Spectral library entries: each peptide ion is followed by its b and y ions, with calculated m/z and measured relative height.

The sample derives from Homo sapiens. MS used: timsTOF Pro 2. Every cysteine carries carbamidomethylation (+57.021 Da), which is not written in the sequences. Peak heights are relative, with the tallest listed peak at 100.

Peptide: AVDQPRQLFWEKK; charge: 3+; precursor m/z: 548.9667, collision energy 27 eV
275.208   15 y(2) / 286.140   22 b(3) / 369.203   11 y(5)^2 / 398.209   13 b(7)^2 / 404.250   10 y(3) / 414.198   12 b(4)
567.825   11 y(8)^2 / 590.330   13 y(4) / 616.351   24 y(9)^2 / 680.380   22 y(10)^2 / 685.846   17 b(11)^2 / 737.398   9 y(5)
737.894   100 y(11)^2 / 787.428   18 y(12)^2 / 795.411   8 b(7) / 850.482   12 y(6) / 908.495   15 b(8) / 978.541   6 y(7)
1055.563   6 b(9) / 1231.695   7 y(9) / 1241.643   8 b(10) / 1370.685   12 b(11)

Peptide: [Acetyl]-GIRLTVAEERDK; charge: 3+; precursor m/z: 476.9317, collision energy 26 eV
274.145   99 y(4)^2 / 374.185   81 y(6)^2 / 418.241   51 y(3) / 547.283   53 y(4) / 641.841   100 b(11)^2 / 676.326   91 y(5)
682.425   61 b(6) / 747.363   71 y(6) / 753.462   38 b(7) / 882.504   57 b(8)

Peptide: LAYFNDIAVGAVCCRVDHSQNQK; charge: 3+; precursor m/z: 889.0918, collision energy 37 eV
348.192   60 b(3) / 495.260   71 b(4) / 556.284   75 y(9)^2 / 609.303   59 b(5) / 724.330   49 b(6) / 741.364   59 y(6)
801.367   70 y(13)^2 / 829.878   34 y(14)^2 / 837.414   44 b(7) / 879.412   92 y(15)^2 / 908.451   44 b(8) / 914.931   100 y(16)^2
971.473   72 y(17)^2 / 1007.520   28 b(9) / 1028.986   64 y(18)^2 / 1064.541   34 b(10) / 1086.008   71 y(19)^2 / 1159.542   81 y(20)^2
1241.073   54 y(21)^2 / 1276.592   54 y(22)^2

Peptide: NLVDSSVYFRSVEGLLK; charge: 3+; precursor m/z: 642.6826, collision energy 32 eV
260.197   63 y(2) / 327.203   21 b(3) / 430.302   33 y(4) / 442.230   44 b(4) / 524.811   42 y(9)^2 / 559.345   29 y(5)
606.343   45 y(10)^2 / 699.393   49 y(12)^2 / 742.909   51 y(13)^2 / 745.445   31 y(7) / 800.422   73 y(14)^2 / 833.925   42 b(15)^2
849.957   100 y(15)^2 / 906.499   20 y(16)^2 / 1048.615   13 y(9) / 1211.678   30 y(10)